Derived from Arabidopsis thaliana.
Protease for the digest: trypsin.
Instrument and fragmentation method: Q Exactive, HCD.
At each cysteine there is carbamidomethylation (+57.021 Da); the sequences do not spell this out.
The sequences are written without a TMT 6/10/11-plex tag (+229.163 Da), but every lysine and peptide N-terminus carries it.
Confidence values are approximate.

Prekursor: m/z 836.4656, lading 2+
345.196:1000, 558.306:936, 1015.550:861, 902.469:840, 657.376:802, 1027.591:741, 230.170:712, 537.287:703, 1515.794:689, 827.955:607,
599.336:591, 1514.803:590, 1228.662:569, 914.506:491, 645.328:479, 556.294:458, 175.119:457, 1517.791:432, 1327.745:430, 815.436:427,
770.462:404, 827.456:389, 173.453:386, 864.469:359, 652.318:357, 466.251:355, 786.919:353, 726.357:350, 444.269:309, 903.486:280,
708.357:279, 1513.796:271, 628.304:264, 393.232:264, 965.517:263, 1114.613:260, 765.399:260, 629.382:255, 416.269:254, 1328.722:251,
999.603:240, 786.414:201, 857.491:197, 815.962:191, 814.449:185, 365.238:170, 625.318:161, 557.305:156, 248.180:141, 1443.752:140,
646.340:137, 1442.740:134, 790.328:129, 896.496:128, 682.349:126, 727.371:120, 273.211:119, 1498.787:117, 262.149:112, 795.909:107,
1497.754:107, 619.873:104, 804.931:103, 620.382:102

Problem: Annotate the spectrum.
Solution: 175.119 (y1) | 262.149 (y2) | 645.328 (y6) | 815.436 (y8) | 902.469 (y9) | 1015.550 (y10) | 1114.613 (y11) | 1228.662 (y12) | 1327.745 (y13) | 345.196 (b1) | 444.269 (b2) | 558.306 (b3) | 657.376 (b4) | 770.462 (b5) | 857.491 (b6) | 914.506 (b7) | 1027.591 (b8) | 628.304 (y6-NH3) | 896.496 (b7-H2O) | 416.269 (a2) | 629.382 (a4) | 999.603 (a8) | 827.456 (precursor-H2O 2+) | 827.955 (precursor-NH3 2+) | 230.170 (cleaved tag)

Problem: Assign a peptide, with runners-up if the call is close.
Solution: DVNVISGLPANTSR
P(correct): 0.99